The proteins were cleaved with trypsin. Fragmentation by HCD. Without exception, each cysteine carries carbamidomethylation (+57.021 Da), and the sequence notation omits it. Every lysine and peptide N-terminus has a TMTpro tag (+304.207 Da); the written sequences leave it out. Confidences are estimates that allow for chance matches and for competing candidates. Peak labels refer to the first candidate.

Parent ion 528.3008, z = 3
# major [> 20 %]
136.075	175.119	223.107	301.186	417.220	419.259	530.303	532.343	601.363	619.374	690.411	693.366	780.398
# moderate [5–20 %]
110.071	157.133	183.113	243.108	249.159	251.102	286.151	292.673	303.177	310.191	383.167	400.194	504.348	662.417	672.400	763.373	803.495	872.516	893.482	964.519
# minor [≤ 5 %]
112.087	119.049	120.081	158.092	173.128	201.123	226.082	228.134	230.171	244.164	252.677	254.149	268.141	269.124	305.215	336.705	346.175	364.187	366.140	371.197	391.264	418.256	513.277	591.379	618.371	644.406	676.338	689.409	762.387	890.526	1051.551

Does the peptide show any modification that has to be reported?
No reportable modification.

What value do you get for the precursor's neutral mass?
The value is 1581.881 Da, the product of (m/z − 1.00728) and 3.

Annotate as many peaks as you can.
{"immonium R-NH3": 112.09, "immonium Y": 136.08, "y1-NH3": 158.09, "internal-IS-CO": 173.13, "y1": 175.12, "internal-IS-H2O": 183.11, "internal-IS": 201.12, "internal-SY-CO": 223.11, "internal-IN": 228.13, "internal-NQ": 243.11, "internal-SY": 251.10, "y2-NH3": 286.15, "y2": 303.18, "tag ion": 305.22, "internal-ISY-H2O": 346.18, "internal-ISY": 364.19, "a1": 391.26, "y3-NH3": 400.19, "y3": 417.22, "b1": 419.26, "a2": 504.35, "y4-NH3": 513.28, "y4": 530.30, "b2": 532.34, "a3": 591.38, "b3-H2O": 601.36, "b3": 619.37, "a4": 662.42, "b4-H2O": 672.40, "y5-NH3": 676.34, "b4": 690.41, "y5": 693.37, "y6-H2O": 762.39, "y6-NH3": 763.37, "y6": 780.40, "b5": 803.50, "b6-H2O": 872.52, "b6": 890.53, "y7": 893.48, "y8": 964.52, "y9": 1051.55}

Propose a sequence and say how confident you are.
* NISAISYINQR (99%)

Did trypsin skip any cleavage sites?
Missed sites: 0.

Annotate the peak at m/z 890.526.
You are looking at b6 at m/z 890.526, which corresponds to the first 6 residues (NISAIS), charge 1+.

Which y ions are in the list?
y1, y2, y3, y4, y5, y6, y7, y8 and y9.